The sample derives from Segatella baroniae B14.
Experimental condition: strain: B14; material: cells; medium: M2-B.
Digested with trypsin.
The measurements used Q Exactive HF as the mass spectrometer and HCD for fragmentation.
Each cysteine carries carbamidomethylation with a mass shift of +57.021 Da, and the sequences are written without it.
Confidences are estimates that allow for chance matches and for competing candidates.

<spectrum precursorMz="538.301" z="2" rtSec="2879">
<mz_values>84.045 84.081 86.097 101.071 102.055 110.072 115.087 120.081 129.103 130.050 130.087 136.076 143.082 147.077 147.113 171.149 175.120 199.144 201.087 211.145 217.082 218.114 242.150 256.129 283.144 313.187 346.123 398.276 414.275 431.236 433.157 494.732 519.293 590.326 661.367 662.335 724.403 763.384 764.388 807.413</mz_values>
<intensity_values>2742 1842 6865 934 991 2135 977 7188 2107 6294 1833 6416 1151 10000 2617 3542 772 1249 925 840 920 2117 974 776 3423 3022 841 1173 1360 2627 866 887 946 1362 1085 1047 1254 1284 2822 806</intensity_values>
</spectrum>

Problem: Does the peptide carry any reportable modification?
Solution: The answer is no.

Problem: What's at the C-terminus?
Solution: Lysine (K).

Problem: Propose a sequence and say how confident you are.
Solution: LTHYFPAVK
Est. probability: 99%

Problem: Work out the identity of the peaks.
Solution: immonium K-17 (84.081), immonium L/I (86.097), immonium H (110.072), immonium F (120.081), y1-18 (129.103), y1-17 (130.087), immonium Y (136.076), y1 (147.113), y4 (414.275), y7^2 (431.236), b5 (662.335), y6 (724.403)

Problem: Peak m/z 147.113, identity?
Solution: m/z 147.113 is assigned as y1, that is, the last residue (K), charge 1+.

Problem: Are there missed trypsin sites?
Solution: The peptide contains none.